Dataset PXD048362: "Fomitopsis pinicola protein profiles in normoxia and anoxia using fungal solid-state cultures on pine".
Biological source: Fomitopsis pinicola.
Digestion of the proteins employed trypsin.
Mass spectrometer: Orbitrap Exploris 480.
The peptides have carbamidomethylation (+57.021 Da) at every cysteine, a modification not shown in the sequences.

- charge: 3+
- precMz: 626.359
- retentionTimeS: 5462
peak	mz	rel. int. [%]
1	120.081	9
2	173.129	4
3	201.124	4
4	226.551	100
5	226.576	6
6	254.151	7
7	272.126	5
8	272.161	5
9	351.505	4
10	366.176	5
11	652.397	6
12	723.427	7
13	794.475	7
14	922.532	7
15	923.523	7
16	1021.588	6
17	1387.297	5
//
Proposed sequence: LSAAEIASIVQAAGLHAVR
Probability: 90%
Next best: nothing close
Formula: C82H141N25O25 | Monoisotopic mass: 1876.0530 Da | Share of listed intensity explained: 30% | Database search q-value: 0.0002 | Source protein: 26S proteasome regulatory subunit 6B homolog (FOMPIDRAFT_1021221, S8EQ68) | Order not shown by the fragments: L1-S2, A4-I9, G14-R19
Interpreted peaks: 652.40: y6, 723.43: y7, 794.48: y8, 922.53: y9, 1021.59: y10, 201.12: b2, 272.16: b3, 254.15: b3-H2O, 173.13: a2, 272.13: internal-AAE